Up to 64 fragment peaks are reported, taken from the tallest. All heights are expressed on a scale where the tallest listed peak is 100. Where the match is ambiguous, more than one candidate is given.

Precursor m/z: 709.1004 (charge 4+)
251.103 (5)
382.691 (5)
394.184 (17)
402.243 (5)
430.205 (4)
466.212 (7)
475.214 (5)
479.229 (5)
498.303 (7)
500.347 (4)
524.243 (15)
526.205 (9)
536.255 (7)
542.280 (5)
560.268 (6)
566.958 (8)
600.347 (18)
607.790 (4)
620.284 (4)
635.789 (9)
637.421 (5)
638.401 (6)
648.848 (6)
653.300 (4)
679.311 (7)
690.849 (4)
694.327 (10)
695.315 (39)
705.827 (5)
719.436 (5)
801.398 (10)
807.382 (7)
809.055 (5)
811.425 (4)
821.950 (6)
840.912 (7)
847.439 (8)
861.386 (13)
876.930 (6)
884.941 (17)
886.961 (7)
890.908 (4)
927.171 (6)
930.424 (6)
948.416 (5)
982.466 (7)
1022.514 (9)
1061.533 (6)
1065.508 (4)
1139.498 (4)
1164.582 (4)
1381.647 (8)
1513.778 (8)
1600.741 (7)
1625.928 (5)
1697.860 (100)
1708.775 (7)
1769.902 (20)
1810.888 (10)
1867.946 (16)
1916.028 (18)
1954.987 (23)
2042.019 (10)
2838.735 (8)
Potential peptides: {"GGHSGQ(deam)LGPSSVAPSFRPEDELEHLTK": "75%", "another sequence or form": "25%"}
What each peak is: 498.303 (y4), 1513.778 (y12), 1697.860 (y14), 884.941 (y15++), 1867.946 (y16), 1954.987 (y17), 2042.019 (y18), 695.315 (b8), 1065.508 (b12), 840.912 (y14-NH3++), 1061.533 (y19-NH3++), 620.284 (b7-H2O), 861.386 (b10-H2O), 948.416 (b11-H2O), 524.243 (b12-H2O++)

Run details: Material from Homo sapiens was analysed. Proteins were cut into peptides with trypsin. MS used: timsTOF Pro. Multiply charged fragments may be listed at their singly charged m/z, since the data were charge-deconvoluted.